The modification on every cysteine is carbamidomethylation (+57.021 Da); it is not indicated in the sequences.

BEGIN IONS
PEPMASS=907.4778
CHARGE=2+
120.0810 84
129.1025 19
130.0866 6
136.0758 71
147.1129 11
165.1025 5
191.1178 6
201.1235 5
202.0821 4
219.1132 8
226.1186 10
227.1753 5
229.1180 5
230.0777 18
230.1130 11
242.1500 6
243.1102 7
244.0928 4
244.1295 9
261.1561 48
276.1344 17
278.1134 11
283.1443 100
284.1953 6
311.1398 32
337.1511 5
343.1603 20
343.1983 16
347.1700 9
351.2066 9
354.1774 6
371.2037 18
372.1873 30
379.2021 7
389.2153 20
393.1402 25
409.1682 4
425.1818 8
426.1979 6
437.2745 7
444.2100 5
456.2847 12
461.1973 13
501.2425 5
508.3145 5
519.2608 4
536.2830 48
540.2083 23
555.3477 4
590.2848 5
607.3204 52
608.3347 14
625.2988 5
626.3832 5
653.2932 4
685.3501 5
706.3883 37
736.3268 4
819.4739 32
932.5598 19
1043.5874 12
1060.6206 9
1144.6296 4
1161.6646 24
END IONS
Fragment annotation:
120.0810 imm. F
129.1025 y1-H2O
130.0866 y1-NH3
136.0758 imm. Y
147.1129 y1
191.1178 AF-CO internal
201.1235 DL-CO internal
202.0821 ND-CO internal
219.1132 AF internal
227.1753 LL internal
229.1180 DL internal
230.0777 ND internal
230.1130 TQ internal
242.1500 QL internal
243.1102 QN internal
244.1295 y2-NH3
261.1561 y2
276.1344 FQ internal
278.1134 YN internal
283.1443 a2
284.1953 LVA internal
311.1398 b2
343.1603 NDL internal
343.1983 LTQ internal
347.1700 AFQ internal
371.2037 y3-H2O
372.1873 y3-NH3
389.2153 y3
393.1402 YND internal
425.1818 b3
444.2100 NDLT internal
456.2847 LTQL internal
519.2608 y4-NH3
536.2830 y4
540.2083 b4
607.3204 y5
625.2988 a5
653.2932 b5
706.3883 y6
736.3268 b6-H2O
819.4739 y7
932.5598 y8
1043.5874 y9-NH3
1060.6206 y9
1144.6296 y10-NH3
1161.6646 y10
Match: FYNDLTQLLVAFQNK (confident, 99%)
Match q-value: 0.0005

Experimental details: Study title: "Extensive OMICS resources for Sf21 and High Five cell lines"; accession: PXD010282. The study covers Spodoptera frugiperda and Trichoplusia ni. Experimental condition: strain: Sf21; material: cells; extract: tryptic peptides, high pH reversed-phase prefractionated; method: MaxQuant Andromeda peak list, HCD FTMS. Digest: trypsin. Multiply charged fragments may be listed at their singly charged m/z, since the data were charge-deconvoluted.